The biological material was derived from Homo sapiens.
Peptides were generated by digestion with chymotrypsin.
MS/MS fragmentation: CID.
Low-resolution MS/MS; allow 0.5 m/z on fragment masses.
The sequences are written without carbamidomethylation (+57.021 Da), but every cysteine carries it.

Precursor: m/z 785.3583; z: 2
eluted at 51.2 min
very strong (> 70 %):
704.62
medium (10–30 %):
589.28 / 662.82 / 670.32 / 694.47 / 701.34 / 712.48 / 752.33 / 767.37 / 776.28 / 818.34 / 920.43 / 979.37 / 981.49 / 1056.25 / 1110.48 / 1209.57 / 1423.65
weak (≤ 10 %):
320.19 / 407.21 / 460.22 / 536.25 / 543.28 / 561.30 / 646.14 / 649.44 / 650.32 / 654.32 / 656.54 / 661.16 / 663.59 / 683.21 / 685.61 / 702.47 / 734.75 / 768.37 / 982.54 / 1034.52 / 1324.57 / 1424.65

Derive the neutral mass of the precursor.
In daltons, 1568.702, from (m/z − 1.00728) × 2.

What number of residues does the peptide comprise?
Number of residues: 13.

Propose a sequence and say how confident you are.
#1 DYEKNPAYEVDVQ - 99%

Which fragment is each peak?
460.22 y4+, 536.25 b4+, 589.28 y5+, 650.32 b5+, 662.82 b11++, 712.48 b12++, 752.33 y6+, 776.28 parent-H2O++, 818.34 b7+, 920.43 y8+, 981.49 b8+, 982.54 b8+ M+1, 1034.52 y9+, 1110.48 b9+, 1209.57 b10+, 1324.57 b11+, 1423.65 b12+, 1424.65 b12+ M+1

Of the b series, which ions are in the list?
b4, b5, b7, b8, b9, b10, b11 and b12.

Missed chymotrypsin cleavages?
2 (after Y2 and Y8).